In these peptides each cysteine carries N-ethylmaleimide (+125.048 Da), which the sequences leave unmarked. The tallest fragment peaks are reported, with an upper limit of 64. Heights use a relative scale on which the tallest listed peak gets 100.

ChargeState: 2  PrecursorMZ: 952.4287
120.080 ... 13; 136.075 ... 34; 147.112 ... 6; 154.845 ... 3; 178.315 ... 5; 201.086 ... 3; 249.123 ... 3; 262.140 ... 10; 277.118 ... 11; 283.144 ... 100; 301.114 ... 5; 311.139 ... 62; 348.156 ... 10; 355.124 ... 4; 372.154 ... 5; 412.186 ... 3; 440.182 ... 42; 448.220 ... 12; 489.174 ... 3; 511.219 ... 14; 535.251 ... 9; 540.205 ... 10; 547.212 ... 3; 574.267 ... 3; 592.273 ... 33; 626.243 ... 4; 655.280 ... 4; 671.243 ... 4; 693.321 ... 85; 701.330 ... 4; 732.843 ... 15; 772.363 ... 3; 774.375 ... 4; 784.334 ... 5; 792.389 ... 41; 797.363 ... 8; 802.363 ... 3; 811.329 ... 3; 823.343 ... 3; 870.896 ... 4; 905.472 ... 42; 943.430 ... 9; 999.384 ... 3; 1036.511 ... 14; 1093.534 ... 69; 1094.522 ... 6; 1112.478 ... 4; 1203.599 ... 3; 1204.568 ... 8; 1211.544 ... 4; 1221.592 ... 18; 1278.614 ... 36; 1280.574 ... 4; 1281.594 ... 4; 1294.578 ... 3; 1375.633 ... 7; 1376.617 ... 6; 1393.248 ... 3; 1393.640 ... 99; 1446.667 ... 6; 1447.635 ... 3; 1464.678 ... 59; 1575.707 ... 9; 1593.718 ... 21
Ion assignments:
y1 147.11
y2 262.14
y3 448.22
y4 535.25
y5 592.27
y6 693.32
y7 792.39
y8 905.47
y9 1036.51
y10 1093.53
y11 1221.59
y12 1278.61
y13 1393.64
y14 1464.68
y14++ 732.84
y15 1593.72
y15++ 797.36
y16++ 870.90
b2 311.14
b3 440.18
b4 511.22
b5 626.24
b7 811.33
b9 999.38
b10 1112.48
b11 1211.54
y5-H2O 574.27
y7-H2O 774.38
y11-NH3 1204.57
y13-H2O 1375.63
y13-NH3 1376.62
y14-H2O 1446.67
y15-H2O 1575.71
b12-H2O 1294.58
a2 283.14
a3 412.19
p-H2O++ 943.43
int(EA) 201.09
int(FE-CO) 249.12
int(FE) 277.12
int(N[Deamidated]GQ) 301.11
int(FEA) 348.16
int(AN[Deamidated]GQ) 372.15
imm. F 120.08
imm. Y 136.08
First choice: YFEAN[Deamidated]GQGMLVTGSWDK
Posterior probability: 99%
Alternatives: none found
Molecular formula: C85H122N20O28S
Share of listed intensity explained: 93%
Bond coverage: 16 of 16
Observed mass: 1902.843 Da

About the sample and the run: Species in the dataset: Yarrowia lipolytica and Rhodotorula toruloides. Sample details: strain: IFO0880; material: cells; method: label-free data-dependent acquisition, Orbitrap Fusion Lumos. Enzyme: trypsin. The technique used to fragment the peptides was HCD.